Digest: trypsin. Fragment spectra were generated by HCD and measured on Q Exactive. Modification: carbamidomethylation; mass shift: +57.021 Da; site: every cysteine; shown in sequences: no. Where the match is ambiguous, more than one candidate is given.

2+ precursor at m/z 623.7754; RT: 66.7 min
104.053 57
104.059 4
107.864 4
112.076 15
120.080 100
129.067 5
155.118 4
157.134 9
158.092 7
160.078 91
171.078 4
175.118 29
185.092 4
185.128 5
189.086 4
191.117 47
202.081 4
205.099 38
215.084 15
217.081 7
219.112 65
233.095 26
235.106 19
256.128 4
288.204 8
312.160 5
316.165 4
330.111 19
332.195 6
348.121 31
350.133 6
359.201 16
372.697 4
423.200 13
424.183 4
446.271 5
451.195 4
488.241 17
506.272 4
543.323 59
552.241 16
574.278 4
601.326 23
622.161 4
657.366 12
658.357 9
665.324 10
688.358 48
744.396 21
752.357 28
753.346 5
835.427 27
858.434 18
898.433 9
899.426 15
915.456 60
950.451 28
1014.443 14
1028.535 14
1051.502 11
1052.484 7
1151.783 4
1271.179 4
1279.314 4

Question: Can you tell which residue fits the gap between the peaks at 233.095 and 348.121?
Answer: The separation is 115.026, consistent with aspartate (D) at residue mass 115.027.

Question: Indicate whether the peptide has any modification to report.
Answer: Yes, record oxidation on M9.

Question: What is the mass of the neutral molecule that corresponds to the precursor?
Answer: Multiplying (m/z − 1.00728) by 2 gives a neutral mass of 1245.536 Da.

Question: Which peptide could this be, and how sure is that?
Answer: MTDFSLETM[Oxidation]R
Conf.: 99%
Close rivals: nothing close

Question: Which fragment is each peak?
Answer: 175.118 y1 | 423.200 y3 | 552.241 y4 | 665.324 y5 | 752.357 y6 | 899.426 y7 | 1014.443 y8 | 233.095 b2 | 348.121 b3 | 158.092 y1-NH3 | 359.201 y3-CH4SO | 488.241 y4-CH4SO | 601.326 y5-CH4SO | 688.358 y6-CH4SO | 835.427 y7-CH4SO | 950.451 y8-CH4SO | 1051.502 y9-CH4SO | 215.084 b2-H2O | 330.111 b3-H2O | 205.099 a2 | 350.133 internal DFS | 104.053 imm(M) | 120.080 imm(F)